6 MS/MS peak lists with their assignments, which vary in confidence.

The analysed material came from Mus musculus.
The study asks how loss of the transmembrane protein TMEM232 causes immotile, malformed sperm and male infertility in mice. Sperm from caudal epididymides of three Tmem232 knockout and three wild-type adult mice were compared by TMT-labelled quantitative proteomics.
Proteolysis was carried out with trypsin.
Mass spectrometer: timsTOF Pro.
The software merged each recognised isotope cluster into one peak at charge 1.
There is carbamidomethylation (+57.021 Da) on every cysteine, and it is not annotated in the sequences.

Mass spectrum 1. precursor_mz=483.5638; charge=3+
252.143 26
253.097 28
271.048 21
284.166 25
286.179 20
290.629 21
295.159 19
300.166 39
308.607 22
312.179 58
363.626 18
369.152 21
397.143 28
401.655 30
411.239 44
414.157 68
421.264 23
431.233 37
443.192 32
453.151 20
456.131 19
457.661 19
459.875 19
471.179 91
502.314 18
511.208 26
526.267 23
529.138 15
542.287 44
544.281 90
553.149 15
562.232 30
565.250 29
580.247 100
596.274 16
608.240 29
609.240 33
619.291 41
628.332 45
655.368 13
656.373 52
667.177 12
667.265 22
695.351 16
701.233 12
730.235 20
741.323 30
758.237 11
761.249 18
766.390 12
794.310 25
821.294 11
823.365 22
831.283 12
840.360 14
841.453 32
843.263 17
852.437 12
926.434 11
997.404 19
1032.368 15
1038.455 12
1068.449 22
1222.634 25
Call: QT(-18.01)SDGHWLMVHR
Conf.: 80%
Observed mass: 1447.670 Da
Identified fragments: 312.18: y2; 397.14: b4-NH3; 411.24: y3; 414.16: b4; 471.18: b5; 511.21: b9-NH3^2; 542.29: y4; 580.25: a6; 608.24: b6; 619.29: y10^2; 655.37: y5; 794.31: b7; 841.45: y6; 1038.46: b9

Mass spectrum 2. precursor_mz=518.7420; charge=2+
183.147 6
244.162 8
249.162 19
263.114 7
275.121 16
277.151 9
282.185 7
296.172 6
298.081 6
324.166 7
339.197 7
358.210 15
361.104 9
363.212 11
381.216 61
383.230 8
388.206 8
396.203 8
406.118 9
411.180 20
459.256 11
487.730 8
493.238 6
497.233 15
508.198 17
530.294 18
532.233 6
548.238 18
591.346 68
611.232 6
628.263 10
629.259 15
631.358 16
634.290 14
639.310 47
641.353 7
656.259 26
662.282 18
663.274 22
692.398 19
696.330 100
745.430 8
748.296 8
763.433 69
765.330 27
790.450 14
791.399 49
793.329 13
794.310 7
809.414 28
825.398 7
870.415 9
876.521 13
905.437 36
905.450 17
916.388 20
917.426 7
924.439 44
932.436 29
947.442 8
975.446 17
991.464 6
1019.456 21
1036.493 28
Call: MNCLHHPK
Conf.: 75%
Observed mass: 1035.469 Da
Identified fragments: 244.16: y2; 363.21: y3-H2O; 381.22: y3; 396.20: y6^2; 406.12: b3; 628.26: a5; 631.36: y5; 656.26: b5; 791.40: y6; 793.33: b6; 905.44: y7

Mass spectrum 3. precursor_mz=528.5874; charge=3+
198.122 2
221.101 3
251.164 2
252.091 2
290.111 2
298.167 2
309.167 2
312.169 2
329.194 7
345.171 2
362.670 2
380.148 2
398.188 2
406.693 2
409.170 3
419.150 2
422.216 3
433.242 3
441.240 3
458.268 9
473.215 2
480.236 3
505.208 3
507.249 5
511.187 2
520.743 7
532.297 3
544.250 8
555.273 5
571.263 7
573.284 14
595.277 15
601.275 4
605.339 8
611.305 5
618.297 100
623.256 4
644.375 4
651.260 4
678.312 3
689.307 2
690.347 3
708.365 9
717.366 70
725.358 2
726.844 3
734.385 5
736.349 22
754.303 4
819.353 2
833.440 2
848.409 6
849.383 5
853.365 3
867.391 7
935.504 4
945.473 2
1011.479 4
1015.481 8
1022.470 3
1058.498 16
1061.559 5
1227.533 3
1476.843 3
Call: IDKTDYMVGS(-18.01)YGPR
Conf.: 85%
Cleavages seen: 8 of 13; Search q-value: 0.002; Observed mass: 1582.740 Da
Identified fragments: 290.11: internal-GS(-18.01)Y; 312.17: y3-NH3; 329.19: y3; 441.24: b4-NH3; 458.27: b4; 511.19: internal-TDYM; 544.25: y5-NH3; 555.27: b5-H2O; 573.28: b5; 601.28: y6-NH3; 618.30: y6; 678.31: y12^2; 717.37: y7; 726.84: y13-H2O^2; 736.35: b6; 848.41: y8; 849.38: b7-H2O; 867.39: b7; 1011.48: y9; 1227.53: y11

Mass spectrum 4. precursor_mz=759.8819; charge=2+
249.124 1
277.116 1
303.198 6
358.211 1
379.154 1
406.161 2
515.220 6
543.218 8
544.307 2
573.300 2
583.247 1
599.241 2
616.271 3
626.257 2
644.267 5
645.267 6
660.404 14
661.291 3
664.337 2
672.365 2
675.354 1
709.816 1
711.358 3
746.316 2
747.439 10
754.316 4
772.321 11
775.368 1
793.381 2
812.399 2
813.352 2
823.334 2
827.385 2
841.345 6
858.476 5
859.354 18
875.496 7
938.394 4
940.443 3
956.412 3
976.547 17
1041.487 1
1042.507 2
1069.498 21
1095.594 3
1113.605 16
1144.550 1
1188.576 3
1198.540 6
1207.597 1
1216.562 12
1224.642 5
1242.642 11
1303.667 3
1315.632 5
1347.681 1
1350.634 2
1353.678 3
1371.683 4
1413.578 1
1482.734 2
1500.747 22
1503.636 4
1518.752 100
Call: FEEHTQSPIFVGK
Conf.: 50%
Other candidates: FEEHTQSPLFVGK 50%
Leucine and isoleucine cannot be told apart here.
Observed mass: 1517.749 Da
Identified fragments (first sequence): 249.12: a2; 277.12: b2; 303.20: y3; 358.21: internal-PIF; 406.16: b3; 515.22: a4; 543.22: b4; 616.27: a5; 626.26: b5-H2O; 644.27: b5; 660.40: y6; 747.44: y7; 754.32: b6-H2O; 772.32: b6; 841.35: b7-H2O; 858.48: y8-NH3; 859.35: b7; 875.50: y8; 938.39: b8-H2O; 956.41: b8; 976.55: y9; 1069.50: b9; 1095.59: y10-H2O; 1113.61: y10; 1198.54: b10-H2O; 1216.56: b10; 1224.64: y11-H2O; 1242.64: y11; 1315.63: b11; 1353.68: y12-H2O; 1371.68: y12; 1518.75: prec

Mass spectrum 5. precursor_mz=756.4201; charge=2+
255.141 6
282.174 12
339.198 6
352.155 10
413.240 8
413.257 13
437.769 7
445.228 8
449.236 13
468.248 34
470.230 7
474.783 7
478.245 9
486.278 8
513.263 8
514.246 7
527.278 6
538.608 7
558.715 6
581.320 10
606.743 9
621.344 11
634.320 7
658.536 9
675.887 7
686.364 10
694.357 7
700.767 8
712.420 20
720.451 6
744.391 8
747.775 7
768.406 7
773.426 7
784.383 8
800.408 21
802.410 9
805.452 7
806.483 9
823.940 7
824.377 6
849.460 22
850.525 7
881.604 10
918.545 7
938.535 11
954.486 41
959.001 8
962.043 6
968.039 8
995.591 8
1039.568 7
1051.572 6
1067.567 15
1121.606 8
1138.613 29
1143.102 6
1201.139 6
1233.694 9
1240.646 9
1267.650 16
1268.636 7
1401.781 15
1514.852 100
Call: WLLLCNPGLAEII
Conf.: 99%
Cleavages seen: 7 of 12; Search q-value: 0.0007; Observed mass: 1510.826 Da
Identified fragments: 413.26: b3; 468.25: internal-PGLAE; 686.36: b5; 712.42: y7; 800.41: b6; 954.49: b8; 1039.57: a9; 1067.57: b9; 1138.61: b10; 1267.65: b11

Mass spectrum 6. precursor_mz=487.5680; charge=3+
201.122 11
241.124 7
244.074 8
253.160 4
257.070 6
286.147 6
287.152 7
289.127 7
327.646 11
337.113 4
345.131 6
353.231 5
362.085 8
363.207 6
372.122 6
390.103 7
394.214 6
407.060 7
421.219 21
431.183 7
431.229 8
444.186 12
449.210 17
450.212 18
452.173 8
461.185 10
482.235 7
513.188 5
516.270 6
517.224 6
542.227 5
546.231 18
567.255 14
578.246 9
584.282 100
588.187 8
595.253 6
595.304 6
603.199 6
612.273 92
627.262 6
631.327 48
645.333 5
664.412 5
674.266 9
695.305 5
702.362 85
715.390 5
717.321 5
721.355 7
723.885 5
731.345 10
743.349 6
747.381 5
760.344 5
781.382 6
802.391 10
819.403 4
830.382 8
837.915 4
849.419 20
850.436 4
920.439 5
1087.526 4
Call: REYYFAIT(-18.01)MER
Conf.: 50%
Other candidates: REYYFAITME(-18.01)R 35%
These differ only in where the modification sits.
Observed mass: 1459.682 Da
Identified fragments (first sequence): 286.15: b2; 421.22: a3; 449.21: b3; 584.28: a4; 595.25: b4-NH3; 612.27: b4; 631.33: y5; 702.36: y6; 830.38: b6; 849.42: y7